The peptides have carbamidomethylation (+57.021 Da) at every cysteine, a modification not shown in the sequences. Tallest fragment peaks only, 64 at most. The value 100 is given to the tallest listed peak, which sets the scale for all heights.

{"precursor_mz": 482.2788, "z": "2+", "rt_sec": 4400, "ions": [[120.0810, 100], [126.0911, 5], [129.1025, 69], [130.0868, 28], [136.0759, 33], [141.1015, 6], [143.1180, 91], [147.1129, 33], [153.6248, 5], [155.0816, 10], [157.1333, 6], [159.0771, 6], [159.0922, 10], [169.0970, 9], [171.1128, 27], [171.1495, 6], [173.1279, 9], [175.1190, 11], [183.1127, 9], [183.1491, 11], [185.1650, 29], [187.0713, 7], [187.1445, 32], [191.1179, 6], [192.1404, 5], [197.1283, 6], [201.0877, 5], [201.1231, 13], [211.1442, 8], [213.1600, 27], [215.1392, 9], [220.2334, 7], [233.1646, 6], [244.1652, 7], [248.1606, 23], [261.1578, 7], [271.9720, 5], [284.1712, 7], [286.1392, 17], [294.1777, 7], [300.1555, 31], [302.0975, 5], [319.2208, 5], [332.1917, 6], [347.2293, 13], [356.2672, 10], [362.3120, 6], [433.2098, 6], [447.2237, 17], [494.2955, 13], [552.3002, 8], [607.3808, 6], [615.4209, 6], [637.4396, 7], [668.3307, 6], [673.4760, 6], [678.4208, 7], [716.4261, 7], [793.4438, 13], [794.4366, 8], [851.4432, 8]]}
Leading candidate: GLDAIFVTK
Chance of being right: 99%
Mods: none
Calculated monoisotopic mass: 962.5437 Da
Precursor mass error: -0.7 ppm
Intensity explained: 60%
Backbone bonds with an ion: 7 of 8
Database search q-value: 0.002
Precursor neutral mass: 962.543 Da
Residues whose order the peaks leave open: G1-L2
Peak assignments: imm(F) (120.08) | y1-18 (129.10) | y1-17 (130.09) | a2 (143.12) | y1 (147.11) | int. DA-28 (159.08) | b2 (171.11) | int. VT-28 (173.13) | int. VT-18 (183.11) | int. DA (187.07) | int. VT (201.12) | int. IF-28 (233.16) | y2 (248.16) | int. IF (261.16) | b3 (286.14) | int. LDA (300.16) | y3 (347.23) | int. DAIF (447.22) | y4 (494.30) | y5 (607.38) | y6 (678.42) | y7 (793.44)

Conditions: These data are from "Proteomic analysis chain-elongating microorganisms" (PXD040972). Conditions of this sample: organism: Clostridium kluyveri-dominated enrichment culture; material: cell pellet; medium: mineral medium. The digesting enzyme was trypsin. The measurements used Q Exactive as the mass spectrometer and HCD for fragmentation.